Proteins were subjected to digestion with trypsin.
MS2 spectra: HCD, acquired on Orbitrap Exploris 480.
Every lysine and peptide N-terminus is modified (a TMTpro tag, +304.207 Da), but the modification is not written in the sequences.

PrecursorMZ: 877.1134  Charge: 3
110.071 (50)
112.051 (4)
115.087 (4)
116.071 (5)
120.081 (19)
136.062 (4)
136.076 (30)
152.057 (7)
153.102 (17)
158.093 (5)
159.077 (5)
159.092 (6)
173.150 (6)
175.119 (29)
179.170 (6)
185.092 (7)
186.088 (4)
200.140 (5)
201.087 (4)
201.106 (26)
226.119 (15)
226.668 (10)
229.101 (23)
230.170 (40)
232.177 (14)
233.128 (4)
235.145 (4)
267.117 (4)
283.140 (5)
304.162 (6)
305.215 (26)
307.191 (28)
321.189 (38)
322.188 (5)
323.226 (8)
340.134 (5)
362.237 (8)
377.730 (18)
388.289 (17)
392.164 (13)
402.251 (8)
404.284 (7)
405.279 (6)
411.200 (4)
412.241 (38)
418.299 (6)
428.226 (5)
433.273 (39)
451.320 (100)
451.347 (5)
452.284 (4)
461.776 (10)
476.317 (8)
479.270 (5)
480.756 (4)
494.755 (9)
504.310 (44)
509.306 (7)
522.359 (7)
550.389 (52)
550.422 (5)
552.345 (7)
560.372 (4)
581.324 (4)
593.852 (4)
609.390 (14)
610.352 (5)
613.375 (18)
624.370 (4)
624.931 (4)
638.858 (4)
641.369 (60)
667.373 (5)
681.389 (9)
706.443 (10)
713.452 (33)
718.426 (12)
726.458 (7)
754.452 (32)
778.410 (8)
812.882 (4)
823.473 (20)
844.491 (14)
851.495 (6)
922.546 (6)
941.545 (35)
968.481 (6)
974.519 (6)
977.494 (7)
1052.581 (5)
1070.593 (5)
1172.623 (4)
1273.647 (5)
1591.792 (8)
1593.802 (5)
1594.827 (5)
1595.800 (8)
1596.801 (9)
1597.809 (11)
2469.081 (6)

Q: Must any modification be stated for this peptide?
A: Nope.

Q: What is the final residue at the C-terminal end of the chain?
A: K (lysine).

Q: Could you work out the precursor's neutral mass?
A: 2628.318 Da, which is the difference m/z − 1.00728 multiplied by 3.

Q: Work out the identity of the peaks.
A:
y1	451.320
b3	641.369
y2	550.389
imm(H)	110.071
b2	504.310
b1	433.273
b3^2+	321.189
y5	941.545
y3	713.452
b4	754.452
imm(Y)	136.076
tag ion	305.215
int(PM-28)	201.106
int(PM)	229.101
b4^2+	377.730
a3	613.375
y4	844.491
int(PMY)	392.164
a2	476.317
a4	726.458
a1	405.279
b7-17	1052.581
int(AS)	159.077
int(AHL)	322.188
y6	1070.593

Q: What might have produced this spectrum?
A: QAHLCVLASNCDEPMYVK
Confidence: 99%

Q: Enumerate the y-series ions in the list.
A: y1, y2, y3, y4, y5 and y6.

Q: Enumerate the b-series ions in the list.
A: b1, b2, b3 and b4.

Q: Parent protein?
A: Small ribosomal subunit protein eS12 (RPS12, P25398), residues 46 to 63.

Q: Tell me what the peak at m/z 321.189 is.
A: m/z 321.189, ion b3^2+, the first 3 residues (QAH), charge 2+.